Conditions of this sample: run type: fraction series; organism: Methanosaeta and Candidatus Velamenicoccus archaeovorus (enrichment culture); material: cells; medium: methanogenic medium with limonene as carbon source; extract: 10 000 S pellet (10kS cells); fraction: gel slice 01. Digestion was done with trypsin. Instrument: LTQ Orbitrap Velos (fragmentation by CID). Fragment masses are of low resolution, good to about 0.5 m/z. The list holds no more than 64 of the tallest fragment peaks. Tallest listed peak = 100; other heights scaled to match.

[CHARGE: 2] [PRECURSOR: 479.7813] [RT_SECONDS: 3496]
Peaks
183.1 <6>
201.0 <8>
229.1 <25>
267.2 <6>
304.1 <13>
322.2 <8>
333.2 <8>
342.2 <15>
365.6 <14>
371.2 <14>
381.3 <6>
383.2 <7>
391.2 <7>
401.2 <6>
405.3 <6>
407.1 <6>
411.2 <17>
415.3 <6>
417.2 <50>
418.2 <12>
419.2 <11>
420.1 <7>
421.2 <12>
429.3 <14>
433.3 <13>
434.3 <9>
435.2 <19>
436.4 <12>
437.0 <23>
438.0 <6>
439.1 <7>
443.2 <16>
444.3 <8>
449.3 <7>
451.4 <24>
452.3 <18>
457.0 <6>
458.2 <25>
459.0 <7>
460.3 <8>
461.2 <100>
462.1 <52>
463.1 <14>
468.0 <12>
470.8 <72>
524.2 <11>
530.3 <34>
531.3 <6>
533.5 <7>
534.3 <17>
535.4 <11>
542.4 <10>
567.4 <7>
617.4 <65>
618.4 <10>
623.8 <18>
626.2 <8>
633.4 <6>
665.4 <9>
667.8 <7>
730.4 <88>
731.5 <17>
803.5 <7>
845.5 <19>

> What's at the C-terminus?
Arginine, i.e. R.

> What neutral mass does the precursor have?
957.548 Da, where the mass equals 2 times (m/z − 1.00728).

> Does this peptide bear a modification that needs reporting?
Negative.

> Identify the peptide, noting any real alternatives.
IDLSILER - 99%

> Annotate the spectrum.
304.1 y2, 417.2 y3, 530.3 y4, 617.4 y5, 730.4 y6, 845.5 y7, 229.1 b2, 342.2 b3, 429.3 b4, 542.4 b5, 411.2 b4-18, 524.2 b5-18, 201.0 a2, 470.8 p-18(2+), 418.2 y3 iso1, 531.3 y4 iso1, 618.4 y5 iso1, 731.5 y6 iso1

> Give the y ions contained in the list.
y2, y3, y4, y5, y6 and y7.

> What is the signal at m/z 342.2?
The peak at m/z 342.2 is b3: the first 3 residues (IDL), charge 1+.

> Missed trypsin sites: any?
None.